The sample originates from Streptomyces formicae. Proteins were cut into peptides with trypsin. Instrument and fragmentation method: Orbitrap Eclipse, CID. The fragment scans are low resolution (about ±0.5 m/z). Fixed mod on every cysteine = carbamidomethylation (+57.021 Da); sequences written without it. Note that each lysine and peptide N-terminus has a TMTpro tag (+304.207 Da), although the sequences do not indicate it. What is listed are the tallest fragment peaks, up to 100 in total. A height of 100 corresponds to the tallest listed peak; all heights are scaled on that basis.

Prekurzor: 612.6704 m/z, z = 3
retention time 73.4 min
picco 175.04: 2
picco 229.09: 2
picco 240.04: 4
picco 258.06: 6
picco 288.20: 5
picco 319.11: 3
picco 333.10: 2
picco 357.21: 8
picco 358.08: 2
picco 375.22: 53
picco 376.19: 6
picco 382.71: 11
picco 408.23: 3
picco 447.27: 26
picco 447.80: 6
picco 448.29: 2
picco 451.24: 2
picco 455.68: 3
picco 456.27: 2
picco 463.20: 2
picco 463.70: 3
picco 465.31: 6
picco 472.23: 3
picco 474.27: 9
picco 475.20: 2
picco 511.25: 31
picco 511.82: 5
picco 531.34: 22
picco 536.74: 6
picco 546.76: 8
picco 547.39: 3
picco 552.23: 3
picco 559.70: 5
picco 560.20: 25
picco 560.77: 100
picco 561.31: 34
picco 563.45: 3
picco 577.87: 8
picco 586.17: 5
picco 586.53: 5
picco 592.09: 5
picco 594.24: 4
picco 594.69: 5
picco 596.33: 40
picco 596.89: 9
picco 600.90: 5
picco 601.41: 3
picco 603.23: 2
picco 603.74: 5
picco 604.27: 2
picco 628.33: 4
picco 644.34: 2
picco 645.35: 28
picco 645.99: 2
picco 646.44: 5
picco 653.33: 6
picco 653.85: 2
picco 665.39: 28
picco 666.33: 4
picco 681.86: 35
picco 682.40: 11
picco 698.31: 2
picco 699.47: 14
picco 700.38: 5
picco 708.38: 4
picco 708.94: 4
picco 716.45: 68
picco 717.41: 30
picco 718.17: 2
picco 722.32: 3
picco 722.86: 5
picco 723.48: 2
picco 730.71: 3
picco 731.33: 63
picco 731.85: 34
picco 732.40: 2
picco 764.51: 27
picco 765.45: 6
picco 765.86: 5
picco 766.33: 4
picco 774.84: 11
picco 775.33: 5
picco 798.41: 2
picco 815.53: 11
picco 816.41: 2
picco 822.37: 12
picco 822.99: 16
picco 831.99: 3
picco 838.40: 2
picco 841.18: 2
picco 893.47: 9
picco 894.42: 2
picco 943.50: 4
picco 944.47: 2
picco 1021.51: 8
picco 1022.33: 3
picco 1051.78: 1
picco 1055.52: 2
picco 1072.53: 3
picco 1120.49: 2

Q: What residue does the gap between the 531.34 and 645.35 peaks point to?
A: They sit 114.01 apart, and that matches asparagine (N) (residue mass 114.04).

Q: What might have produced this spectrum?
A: CTVVEQVANGVSIR
Chance of being right: 0.99

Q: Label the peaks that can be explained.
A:
175.04	y1
288.20	y2
375.22	y3
474.27	y4
531.34	y5
645.35	y6
716.45	y7
815.53	y8
408.23	y8++
943.50	y9
1072.53	y10
586.53	y11++
465.31	b1
665.39	b3
764.51	b4
382.71	b4++
893.47	b5
447.27	b5++
1021.51	b6
511.25	b6++
560.77	b7++
596.33	b8++
653.33	b9++
681.86	b10++
731.33	b11++
774.84	b12++
357.21	y3-H2O
456.27	y4-H2O
628.33	y6-NH3
699.47	y7-NH3
822.37	b13-H2O++
358.08	y3-H2O M+1
376.19	y3 M+1
475.20	y4 M+1
666.33	b3 M+1
700.38	y7-NH3 M+1
717.41	y7 M+1
765.45	b4 M+1
816.41	y8 M+1
894.42	b5 M+1
944.47	y9 M+1
1022.33	b6 M+1